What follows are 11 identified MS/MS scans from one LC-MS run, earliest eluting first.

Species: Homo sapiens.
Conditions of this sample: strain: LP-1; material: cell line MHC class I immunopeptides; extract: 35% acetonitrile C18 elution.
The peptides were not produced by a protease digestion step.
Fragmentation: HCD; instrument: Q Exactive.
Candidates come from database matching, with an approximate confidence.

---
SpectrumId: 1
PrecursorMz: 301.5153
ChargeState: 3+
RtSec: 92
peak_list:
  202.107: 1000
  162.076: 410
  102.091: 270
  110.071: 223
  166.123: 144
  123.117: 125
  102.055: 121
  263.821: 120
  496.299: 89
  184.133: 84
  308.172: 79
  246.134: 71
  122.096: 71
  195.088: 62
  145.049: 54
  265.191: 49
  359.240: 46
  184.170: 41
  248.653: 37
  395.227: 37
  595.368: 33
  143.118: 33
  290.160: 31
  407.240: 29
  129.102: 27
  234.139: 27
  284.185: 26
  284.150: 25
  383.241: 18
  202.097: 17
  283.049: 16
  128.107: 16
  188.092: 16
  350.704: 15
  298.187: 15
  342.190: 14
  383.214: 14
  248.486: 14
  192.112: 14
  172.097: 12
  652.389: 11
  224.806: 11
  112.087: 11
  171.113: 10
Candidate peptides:
- HGIVHRAL (confidence 99%)
Formula: C40H67N15O9
Source protein: TBC domain-containing protein kinase-like protein (TBCK, Q8TEA7)
Position in protein: 110-117
Species: Homo sapiens
Order not shown by the fragments: A7-L8
Peak assignments: imm H at 110.071, imm R-17 at 112.087, b2 at 195.088, y4^2 at 248.653, b3-18 at 290.160, y5^2 at 298.187, b3 at 308.172, b6-17^2 at 342.190, b6^2 at 350.704, y3 at 359.240, y7^2 at 383.241, b4 at 407.240, y4 at 496.299, y5 at 595.368

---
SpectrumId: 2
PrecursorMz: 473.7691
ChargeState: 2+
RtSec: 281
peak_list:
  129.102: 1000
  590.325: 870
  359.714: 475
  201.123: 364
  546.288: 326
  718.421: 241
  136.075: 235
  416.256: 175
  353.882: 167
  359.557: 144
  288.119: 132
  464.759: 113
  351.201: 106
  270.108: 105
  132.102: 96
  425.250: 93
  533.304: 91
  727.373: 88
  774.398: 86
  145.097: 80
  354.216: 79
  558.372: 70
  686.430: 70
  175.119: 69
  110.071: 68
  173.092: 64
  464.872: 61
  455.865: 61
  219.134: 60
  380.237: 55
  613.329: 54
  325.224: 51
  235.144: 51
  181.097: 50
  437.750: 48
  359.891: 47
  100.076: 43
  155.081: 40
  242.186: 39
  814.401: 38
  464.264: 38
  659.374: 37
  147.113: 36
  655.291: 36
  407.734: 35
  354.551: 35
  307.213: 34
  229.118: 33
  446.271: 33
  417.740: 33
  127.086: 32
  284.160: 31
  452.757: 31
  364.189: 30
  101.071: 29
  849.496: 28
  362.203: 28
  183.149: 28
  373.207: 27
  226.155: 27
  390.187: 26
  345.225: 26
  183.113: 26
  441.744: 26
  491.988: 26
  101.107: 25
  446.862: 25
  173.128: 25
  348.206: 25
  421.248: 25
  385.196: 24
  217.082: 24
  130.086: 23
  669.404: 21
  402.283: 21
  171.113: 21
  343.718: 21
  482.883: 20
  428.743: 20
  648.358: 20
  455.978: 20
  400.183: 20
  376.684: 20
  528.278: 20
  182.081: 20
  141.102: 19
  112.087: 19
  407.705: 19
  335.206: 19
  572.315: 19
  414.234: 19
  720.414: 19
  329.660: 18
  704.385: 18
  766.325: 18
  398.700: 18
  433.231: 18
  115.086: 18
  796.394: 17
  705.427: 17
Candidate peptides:
- DLKGSTVAR (confidence 99%)
Formula: C39H71N13O14
Order not shown by the fragments: V7-A8
Peak assignments: imm K at 101.107, imm R-17 at 112.087, y1 at 175.119, a2 at 201.123, b2 at 229.118, y3 at 345.225, y7^2 at 359.714, b4 at 414.234, y8^2 at 416.256, y4 at 446.271, y5 at 533.304, y6-18 at 572.315, y6 at 590.325, y7 at 718.421
Looks chimeric with: KPVSSNNSL, charge 2, m/z 473.25; its peaks: y1 at 132.102, y2 at 219.134, b2 at 226.155, b3 at 325.224, b6 at 613.329, b7 at 727.373, b8 at 814.401

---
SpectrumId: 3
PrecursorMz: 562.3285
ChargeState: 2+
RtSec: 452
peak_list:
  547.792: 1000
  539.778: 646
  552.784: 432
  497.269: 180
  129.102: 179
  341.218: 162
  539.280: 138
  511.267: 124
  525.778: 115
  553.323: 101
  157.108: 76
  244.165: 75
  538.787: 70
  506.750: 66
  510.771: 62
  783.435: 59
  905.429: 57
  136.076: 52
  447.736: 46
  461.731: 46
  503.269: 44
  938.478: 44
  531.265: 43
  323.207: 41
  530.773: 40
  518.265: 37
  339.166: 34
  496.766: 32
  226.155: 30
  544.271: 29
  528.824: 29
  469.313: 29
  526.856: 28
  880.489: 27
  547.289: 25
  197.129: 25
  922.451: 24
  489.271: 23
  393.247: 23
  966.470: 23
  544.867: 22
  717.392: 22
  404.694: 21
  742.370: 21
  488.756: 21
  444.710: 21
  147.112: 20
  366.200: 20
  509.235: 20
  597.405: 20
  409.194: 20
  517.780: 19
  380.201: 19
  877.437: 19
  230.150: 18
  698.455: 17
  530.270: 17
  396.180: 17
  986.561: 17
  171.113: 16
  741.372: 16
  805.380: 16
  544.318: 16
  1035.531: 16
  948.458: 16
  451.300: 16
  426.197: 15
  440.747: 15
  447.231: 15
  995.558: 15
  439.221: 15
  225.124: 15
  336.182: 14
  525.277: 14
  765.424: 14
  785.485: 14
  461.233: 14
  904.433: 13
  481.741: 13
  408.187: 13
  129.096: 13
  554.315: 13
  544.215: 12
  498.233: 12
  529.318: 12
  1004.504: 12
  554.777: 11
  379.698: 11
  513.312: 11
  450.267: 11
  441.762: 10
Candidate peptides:
- [-17.0265]-QLNSTKKPPK (confidence 90%)
Formula: C50H86N14O15
Source protein: Bromodomain-containing protein 2 (BRD2, P25440)
Position in protein: 746-755
Species: Homo sapiens
Order not shown by the fragments: Q1-L2
Peak assignments: y1-18 at 129.102, y1 at 147.112, a2 at 197.129, b2 at 225.124, y2-18 at 226.155, y2 at 244.165, y3-18 at 323.207, b3 at 339.166, y3 at 341.218, y7^2 at 393.247, b4-18 at 408.187, b4 at 426.197, b8^2 at 440.747, y8^2 at 450.267, y4-18 at 451.300, y4 at 469.313, b9^2 at 489.271, b5-18 at 509.235, prec-18^2 at 553.323, y5 at 597.405, y6 at 698.455, b7-18 at 765.424, b7 at 783.435, y7 at 785.485, b8 at 880.489

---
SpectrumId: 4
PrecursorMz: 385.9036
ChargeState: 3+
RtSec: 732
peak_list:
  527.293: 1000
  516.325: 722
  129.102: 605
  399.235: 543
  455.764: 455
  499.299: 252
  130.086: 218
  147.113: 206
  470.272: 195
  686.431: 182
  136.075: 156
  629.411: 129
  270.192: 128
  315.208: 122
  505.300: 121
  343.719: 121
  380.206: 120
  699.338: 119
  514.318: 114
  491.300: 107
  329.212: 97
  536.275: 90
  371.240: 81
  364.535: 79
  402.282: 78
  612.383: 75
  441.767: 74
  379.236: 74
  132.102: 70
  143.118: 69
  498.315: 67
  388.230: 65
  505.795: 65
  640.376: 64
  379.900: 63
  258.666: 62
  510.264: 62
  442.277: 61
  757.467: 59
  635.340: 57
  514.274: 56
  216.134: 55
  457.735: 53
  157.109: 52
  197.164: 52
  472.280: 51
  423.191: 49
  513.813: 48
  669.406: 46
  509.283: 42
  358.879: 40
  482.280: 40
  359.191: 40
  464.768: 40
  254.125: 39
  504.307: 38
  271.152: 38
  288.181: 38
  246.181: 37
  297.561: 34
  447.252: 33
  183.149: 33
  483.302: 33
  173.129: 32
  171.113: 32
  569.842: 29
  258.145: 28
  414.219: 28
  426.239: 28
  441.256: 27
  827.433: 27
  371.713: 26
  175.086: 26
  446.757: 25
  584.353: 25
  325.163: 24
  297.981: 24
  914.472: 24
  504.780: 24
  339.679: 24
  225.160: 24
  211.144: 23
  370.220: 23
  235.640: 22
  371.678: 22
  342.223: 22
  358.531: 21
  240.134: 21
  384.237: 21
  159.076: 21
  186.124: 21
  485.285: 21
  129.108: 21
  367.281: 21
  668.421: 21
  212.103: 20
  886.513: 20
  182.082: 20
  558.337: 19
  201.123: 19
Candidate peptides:
- RLEAGLNRVK (confidence 99%)
Formula: C49H90N18O14
Source protein: Guanine nucleotide-binding protein G(I)/G(S)/G(O) subunit gamma-5 (GNG5, P63218)
Position in protein: 18-27
Species: Homo sapiens
Order not shown by the fragments: R1-L2
Peak assignments: y1-18 at 129.102, y1-17 at 130.086, internal-GL-28 at 143.118, y1 at 147.113, internal-GL at 171.113, b4^2 at 235.640, y2 at 246.181, y4^2 at 258.666, b2 at 270.192, internal-NR at 271.152, y5^2 at 315.208, y6^2 at 343.719, internal-NRV at 370.220, a3 at 371.240, y7^2 at 379.236, prec-18^3 at 379.900, internal-LNR at 384.237, b3 at 399.235, y3 at 402.282, internal-GLNR at 441.256, a4 at 442.277, b8-18^2 at 446.757, b8-17^2 at 447.252, b8^2 at 455.764, b4 at 470.272, internal-LNRV at 483.302, y9-18^2 at 491.300, y4-18 at 498.315, y4-17 at 499.299, b9^2 at 505.300, b5-18 at 509.283, b5-17 at 510.264, y4 at 516.325, b5 at 527.293, y5-17 at 612.383, y5 at 629.411, b6 at 640.376, y6-17 at 669.406, y6 at 686.431, y7 at 757.467, y8 at 886.513

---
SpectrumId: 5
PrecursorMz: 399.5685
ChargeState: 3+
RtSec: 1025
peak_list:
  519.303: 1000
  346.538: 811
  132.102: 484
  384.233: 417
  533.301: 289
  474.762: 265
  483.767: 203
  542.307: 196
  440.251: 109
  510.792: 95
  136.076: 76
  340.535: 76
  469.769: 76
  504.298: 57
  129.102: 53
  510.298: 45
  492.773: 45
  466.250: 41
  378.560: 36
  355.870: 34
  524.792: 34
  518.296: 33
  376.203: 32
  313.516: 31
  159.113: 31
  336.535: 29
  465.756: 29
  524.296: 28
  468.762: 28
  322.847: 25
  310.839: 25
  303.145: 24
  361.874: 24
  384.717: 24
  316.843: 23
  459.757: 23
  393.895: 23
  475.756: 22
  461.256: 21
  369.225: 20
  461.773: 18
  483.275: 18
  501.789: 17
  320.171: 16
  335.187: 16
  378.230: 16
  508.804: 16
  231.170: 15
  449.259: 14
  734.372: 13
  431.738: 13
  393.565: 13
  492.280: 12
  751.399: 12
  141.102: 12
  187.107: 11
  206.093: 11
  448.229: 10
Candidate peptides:
- YRQFRKSVL (confidence 99%)
Formula: C55H89N17O13
Source protein: Bcl-2-associated transcription factor 1 (BCLAF1, Q9NYF8)
Position in protein: 408-416
Species: Homo sapiens
Order not shown by the fragments: Y1-R2, F4-R5
Peak assignments: y1 at 132.102, imm Y at 136.076, y2 at 231.170, b2-17 at 303.145, b2 at 320.171, b5^2 at 376.203, prec-18^3 at 393.565, prec-17^3 at 393.895, b6-17^2 at 431.738, b6^2 at 440.251, b3 at 448.229, b7-18^2 at 474.762, b7^2 at 483.767, y8-17^2 at 508.804, internal-FRKS at 519.303, b8-18^2 at 524.296, b8-17^2 at 524.792, b8^2 at 533.301, b5-17 at 734.372, b5 at 751.399

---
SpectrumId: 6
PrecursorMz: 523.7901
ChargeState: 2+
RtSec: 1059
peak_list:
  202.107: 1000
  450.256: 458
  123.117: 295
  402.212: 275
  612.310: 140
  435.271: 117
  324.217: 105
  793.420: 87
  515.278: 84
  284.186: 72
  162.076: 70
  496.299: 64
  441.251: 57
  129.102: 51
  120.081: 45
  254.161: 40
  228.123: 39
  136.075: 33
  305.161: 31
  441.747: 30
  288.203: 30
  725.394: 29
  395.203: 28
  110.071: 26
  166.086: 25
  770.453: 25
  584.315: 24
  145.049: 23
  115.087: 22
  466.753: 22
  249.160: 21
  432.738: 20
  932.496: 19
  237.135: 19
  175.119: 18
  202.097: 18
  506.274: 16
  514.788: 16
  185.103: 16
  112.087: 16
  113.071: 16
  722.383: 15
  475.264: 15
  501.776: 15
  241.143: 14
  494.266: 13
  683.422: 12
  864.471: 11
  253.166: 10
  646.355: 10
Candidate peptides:
- PRAGTEIRF (confidence 99%)
Formula: C46H75N15O13
Source protein: Protein AAR2 homolog (AAR2, Q9Y312)
Position in protein: 200-208
Species: Homo sapiens
Order not shown by the fragments: G4-E6
Peak assignments: imm R-17 at 112.087, imm F at 120.081, y1 at 166.086, b2-17 at 237.135, b2 at 254.161, y2-17 at 305.161, b8-17^2 at 432.738, y3 at 435.271, b8^2 at 441.251, y8-17^2 at 466.753, y8^2 at 475.264, prec-18^2 at 514.788, prec-17^2 at 515.278, a6 at 584.315, b6 at 612.310, y6 at 722.383, b7 at 725.394, y7 at 793.420, b8-17 at 864.471, y8-17 at 932.496

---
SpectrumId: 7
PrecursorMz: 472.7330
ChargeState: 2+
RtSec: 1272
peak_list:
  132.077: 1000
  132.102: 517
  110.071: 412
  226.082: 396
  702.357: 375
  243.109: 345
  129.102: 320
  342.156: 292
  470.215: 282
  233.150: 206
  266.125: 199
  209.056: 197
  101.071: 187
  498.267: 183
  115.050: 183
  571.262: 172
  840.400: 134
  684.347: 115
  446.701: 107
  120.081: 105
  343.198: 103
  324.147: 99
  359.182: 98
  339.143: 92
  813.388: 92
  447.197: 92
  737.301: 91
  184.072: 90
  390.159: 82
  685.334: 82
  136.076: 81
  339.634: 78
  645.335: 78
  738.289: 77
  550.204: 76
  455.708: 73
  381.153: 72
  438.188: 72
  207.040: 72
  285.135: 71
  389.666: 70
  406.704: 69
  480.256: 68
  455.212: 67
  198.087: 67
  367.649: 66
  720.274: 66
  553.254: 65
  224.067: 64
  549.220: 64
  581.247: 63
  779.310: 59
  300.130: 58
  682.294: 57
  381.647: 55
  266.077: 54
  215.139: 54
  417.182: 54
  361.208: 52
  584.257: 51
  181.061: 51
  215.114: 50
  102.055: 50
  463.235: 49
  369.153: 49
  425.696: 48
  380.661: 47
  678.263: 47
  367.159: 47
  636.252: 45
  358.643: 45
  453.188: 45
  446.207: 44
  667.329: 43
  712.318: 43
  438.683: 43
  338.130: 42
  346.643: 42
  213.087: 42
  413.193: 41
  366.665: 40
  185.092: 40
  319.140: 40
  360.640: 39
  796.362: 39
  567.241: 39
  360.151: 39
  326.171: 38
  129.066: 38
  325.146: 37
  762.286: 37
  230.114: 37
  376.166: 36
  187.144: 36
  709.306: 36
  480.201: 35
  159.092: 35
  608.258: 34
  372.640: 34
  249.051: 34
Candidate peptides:
- NQGFHQTL (confidence 99%)
Formula: C41H61N13O13
Source protein: Nuclear GTPase SLIP-GC (NUGGC, Q68CJ6)
Position in protein: 542-549
Species: Homo sapiens
Order not shown by the fragments: N1-Q2
Peak assignments: imm Q at 101.071, imm H at 110.071, imm F at 120.081, y1 at 132.102, a2 at 215.114, y2-18 at 215.139, b2-17 at 226.082, y2 at 233.150, b2 at 243.109, b3 at 300.130, internal-GFH at 342.156, y3-18 at 343.198, y3 at 361.208, y7-18^2 at 406.704, internal-FHQ at 413.193, b4 at 447.197, internal-QGFH at 470.215, y4-18 at 480.256, y4 at 498.267, b5 at 584.257, y5 at 645.335, y6-18 at 684.347, y6-17 at 685.334, y6 at 702.357, b6 at 712.318, y7-17 at 813.388

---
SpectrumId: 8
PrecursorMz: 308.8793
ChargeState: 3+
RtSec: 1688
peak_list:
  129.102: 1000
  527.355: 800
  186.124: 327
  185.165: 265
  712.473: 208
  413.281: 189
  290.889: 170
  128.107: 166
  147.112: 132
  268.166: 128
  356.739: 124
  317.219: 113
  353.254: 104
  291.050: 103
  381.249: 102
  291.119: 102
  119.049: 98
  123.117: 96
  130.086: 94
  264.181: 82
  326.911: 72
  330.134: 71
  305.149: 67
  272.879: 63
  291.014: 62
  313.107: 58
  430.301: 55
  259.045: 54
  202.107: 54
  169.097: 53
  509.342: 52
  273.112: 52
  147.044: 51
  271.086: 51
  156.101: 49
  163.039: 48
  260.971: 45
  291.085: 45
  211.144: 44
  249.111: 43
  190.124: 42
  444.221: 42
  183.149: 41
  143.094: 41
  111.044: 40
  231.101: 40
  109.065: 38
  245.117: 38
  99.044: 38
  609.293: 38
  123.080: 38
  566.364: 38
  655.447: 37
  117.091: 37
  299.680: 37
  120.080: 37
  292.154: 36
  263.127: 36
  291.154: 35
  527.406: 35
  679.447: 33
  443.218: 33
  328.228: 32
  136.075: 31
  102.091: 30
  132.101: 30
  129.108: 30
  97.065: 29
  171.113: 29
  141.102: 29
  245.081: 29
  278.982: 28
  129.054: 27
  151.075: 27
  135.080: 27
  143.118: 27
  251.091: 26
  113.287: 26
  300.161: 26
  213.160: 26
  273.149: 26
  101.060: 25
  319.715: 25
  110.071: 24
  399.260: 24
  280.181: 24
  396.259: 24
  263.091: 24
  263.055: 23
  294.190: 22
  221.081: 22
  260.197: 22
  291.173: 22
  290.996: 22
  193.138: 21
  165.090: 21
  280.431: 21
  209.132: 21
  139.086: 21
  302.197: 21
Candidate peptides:
- VLGKPLGLK (confidence 99%)
Formula: C44H81N11O10
Source protein: Probable ATP-dependent RNA helicase DDX49 (DDX49, Q9Y6V7)
Position in protein: 92-100
Species: Homo sapiens
Order not shown by the fragments: none
Peak assignments: y1-18 at 129.102, y1-17 at 130.086, y1 at 147.112, a2 at 185.165, b2 at 213.160, y2 at 260.197, y5^2 at 264.181, internal-PLG at 268.166, y3 at 317.219, y6-17^2 at 319.715, y6^2 at 328.228, y7^2 at 356.739, b4-17 at 381.249, internal-LGKP at 396.259, y8^2 at 413.281, y4 at 430.301, y5 at 527.355, y6 at 655.447, y7 at 712.473

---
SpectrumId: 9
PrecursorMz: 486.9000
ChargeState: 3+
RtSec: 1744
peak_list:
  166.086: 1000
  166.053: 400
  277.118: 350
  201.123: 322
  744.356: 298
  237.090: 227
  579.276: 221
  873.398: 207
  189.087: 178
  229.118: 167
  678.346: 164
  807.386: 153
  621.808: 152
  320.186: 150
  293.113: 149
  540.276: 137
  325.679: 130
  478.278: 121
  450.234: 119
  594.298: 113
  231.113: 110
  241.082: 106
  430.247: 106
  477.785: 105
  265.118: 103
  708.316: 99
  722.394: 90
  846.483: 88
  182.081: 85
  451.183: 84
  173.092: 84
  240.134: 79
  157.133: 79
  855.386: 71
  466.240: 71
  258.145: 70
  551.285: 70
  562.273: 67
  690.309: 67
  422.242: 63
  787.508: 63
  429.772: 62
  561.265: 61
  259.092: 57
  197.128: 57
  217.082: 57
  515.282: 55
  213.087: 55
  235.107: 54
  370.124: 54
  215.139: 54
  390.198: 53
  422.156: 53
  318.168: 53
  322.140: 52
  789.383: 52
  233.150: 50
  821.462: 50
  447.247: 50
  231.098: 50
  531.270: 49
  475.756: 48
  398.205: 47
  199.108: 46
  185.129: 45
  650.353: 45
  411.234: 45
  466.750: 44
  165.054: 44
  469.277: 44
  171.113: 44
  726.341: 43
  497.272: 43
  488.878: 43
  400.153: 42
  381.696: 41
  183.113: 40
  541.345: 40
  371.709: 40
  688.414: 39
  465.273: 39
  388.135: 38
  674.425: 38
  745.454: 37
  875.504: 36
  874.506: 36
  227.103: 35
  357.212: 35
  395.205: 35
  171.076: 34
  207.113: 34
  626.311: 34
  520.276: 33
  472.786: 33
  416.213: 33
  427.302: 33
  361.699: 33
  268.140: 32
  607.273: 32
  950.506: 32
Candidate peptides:
- DTYEEVKQAGRY (confidence 90%)
Formula: C63H95N17O23
Source protein: Ethanolamine-phosphate cytidylyltransferase (PCYT2, Q99447)
Position in protein: 124-135
Species: Homo sapiens
Order not shown by the fragments: D1-T2
Peak assignments: y1 at 182.081, a2 at 189.087, b2 at 217.082, y6^2 at 361.699, y3 at 395.205, y7^2 at 411.234, y4 at 466.240, y8-18^2 at 466.750, y8^2 at 475.756, y9-18^2 at 531.270, y9^2 at 540.276, b10^2 at 561.265, y5 at 594.298, y10^2 at 621.808, y6 at 722.394, y7 at 821.462, y8 at 950.506

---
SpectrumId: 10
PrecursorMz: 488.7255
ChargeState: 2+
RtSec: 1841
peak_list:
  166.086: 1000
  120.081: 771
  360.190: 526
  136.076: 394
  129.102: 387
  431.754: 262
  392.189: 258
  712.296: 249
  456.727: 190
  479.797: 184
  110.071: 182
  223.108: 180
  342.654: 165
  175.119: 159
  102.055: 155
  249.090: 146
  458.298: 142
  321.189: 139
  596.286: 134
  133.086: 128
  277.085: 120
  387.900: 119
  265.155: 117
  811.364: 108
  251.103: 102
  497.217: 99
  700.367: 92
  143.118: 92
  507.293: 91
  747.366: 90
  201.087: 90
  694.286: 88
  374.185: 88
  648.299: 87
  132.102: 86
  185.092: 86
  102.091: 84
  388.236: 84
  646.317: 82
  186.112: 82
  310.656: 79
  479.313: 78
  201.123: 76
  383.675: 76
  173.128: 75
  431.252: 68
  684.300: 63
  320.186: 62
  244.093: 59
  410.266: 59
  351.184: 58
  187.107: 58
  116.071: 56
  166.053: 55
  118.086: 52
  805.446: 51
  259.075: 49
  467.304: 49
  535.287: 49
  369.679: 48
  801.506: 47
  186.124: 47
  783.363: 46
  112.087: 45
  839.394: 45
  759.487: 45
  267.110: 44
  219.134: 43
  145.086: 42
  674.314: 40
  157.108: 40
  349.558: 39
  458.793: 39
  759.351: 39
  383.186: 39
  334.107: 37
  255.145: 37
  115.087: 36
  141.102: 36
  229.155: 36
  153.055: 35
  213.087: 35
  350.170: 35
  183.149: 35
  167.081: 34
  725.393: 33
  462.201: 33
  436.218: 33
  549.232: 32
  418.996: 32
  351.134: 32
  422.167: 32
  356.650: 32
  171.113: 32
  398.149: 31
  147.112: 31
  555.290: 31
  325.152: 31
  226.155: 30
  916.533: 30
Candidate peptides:
- M[+15.9949]EGKSYVF (confidence 99%)
Formula: C44H65N9O14S
Source protein: Myomesin-2 (MYOM2, P54296)
Position in protein: 576-583
Species: Homo sapiens
Order not shown by the fragments: M1-E2
Peak assignments: imm E at 102.055, imm F at 120.081, imm Y at 136.076, y1 at 166.086, b2-64 at 213.087, a2 at 249.090, b2-18 at 259.075, y2 at 265.155, b2 at 277.085, b3 at 334.107, internal-SYV at 350.170, b6^2 at 356.650, internal-GKSY at 436.218, prec-64^2 at 456.727, b4 at 462.201, b5 at 549.232, b6-64 at 648.299, a6 at 684.300, b6-18 at 694.286, y6 at 700.367, b6 at 712.296, b7-64 at 747.366, b7 at 811.364

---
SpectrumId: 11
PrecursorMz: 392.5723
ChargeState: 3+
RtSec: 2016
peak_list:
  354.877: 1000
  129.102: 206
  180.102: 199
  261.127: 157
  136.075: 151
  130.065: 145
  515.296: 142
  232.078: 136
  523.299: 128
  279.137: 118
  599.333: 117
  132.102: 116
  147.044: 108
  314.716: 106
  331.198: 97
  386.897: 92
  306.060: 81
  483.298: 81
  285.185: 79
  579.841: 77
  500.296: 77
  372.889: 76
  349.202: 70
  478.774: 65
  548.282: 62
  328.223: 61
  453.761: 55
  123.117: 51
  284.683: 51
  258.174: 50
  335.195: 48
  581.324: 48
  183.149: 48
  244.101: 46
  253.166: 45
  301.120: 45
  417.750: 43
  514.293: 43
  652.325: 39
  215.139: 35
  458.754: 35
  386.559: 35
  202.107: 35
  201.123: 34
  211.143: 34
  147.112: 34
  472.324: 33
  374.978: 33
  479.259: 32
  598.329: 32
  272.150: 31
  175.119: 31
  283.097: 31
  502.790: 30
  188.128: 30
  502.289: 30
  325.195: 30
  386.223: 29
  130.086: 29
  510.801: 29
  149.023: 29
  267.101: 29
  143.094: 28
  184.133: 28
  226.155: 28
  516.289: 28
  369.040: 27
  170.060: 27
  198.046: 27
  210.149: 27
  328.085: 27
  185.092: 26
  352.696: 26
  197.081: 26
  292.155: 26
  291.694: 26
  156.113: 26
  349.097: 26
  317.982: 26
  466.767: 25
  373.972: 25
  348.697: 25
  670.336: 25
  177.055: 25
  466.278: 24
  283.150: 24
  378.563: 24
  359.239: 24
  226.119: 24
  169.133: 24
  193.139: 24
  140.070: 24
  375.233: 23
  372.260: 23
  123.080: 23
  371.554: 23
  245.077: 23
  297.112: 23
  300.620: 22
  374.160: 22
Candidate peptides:
- LRYDRLRAL (confidence 98%)
Formula: C52H90N18O13
Source protein: Beta-1,4 N-acetylgalactosaminyltransferase 1 (B4GALNT1, Q00973)
Position in protein: 287-295
Species: Homo sapiens
Order not shown by the fragments: Y3-D4, R7-A8
Peak assignments: y1 at 132.102, imm Y at 136.075, b2-17 at 253.166, y5^2 at 314.716, b5^2 at 352.696, y8^3 at 354.877, y3 at 359.239, prec-17^3 at 386.897, y7^2 at 453.761, y4 at 472.324, b7-17^2 at 478.774, b8-17^2 at 514.293, y8-17^2 at 523.299, b4 at 548.282